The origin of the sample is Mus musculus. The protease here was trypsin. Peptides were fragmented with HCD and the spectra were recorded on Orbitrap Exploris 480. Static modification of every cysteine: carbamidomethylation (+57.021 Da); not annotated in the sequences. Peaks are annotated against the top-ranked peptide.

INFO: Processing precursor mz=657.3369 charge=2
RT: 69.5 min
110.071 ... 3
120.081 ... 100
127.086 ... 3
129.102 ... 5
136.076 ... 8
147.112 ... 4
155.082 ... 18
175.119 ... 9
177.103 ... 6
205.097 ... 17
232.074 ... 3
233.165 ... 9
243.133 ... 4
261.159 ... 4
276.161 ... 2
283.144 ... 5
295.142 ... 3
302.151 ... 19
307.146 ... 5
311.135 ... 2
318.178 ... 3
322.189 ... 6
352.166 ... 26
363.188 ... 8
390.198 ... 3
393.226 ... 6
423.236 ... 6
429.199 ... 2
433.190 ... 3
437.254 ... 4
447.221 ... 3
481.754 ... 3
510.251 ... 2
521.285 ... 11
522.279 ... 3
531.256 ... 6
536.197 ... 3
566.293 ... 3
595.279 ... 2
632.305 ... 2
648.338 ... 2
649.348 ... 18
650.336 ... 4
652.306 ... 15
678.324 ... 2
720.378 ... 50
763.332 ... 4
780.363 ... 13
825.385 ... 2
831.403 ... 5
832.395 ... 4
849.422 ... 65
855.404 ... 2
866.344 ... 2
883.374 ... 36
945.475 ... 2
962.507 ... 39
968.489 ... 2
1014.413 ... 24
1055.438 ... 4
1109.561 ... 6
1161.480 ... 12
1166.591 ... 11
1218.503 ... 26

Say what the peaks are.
{"175.119": "y1", "322.189": "y2", "393.226": "y3", "521.285": "y4", "649.348": "y5", "720.378": "y6", "849.422": "y7", "962.507": "y8", "481.754": "y8++", "1109.561": "y9", "1166.591": "y10", "205.097": "b2", "352.166": "b3", "831.403": "y7-H2O", "832.395": "y7-NH3", "945.475": "y8-NH3", "177.103": "a2", "648.338": "precursor-H2O++", "233.165": "internal FL-CO", "243.133": "internal LE", "261.159": "internal FL", "447.221": "internal GFLE", "120.081": "immonium F"}

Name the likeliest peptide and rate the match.
FGFLEAQQAFR
Assignment confidence: secure
Alternative assignments: none